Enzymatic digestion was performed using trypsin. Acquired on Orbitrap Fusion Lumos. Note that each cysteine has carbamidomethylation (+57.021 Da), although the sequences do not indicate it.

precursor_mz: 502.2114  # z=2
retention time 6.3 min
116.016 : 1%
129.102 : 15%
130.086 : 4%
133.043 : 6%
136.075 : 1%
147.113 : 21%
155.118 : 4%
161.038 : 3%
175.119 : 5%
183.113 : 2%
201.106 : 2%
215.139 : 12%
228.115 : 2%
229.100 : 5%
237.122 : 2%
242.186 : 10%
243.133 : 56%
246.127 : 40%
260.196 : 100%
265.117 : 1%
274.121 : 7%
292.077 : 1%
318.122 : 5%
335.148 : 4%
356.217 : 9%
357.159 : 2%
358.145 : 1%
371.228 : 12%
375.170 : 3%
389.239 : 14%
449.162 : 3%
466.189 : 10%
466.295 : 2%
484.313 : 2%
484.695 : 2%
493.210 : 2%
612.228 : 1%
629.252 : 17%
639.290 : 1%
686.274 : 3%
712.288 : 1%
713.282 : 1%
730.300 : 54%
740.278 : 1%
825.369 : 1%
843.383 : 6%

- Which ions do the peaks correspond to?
  y1 = 175.119 | y2 = 335.148 | y3 = 466.189 | y4 = 629.252 | y5 = 730.300 | y6 = 843.383 | b2 = 274.121 | b3 = 375.170 | y2-17 = 318.122 | y3-17 = 449.162 | y4-17 = 612.228 | y5-18 = 712.288 | y6-18 = 825.369 | b3-18 = 357.159 | a1 = 133.043 | a2 = 246.127 | precursor-18^2 = 493.210 | imm. Y = 136.075

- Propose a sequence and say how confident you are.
  CLTYMCR
Reliability: secure
Close rivals: n/a

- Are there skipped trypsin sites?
  None.

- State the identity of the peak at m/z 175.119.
  m/z 175.119 = y1; the last residue (R), charge 1+.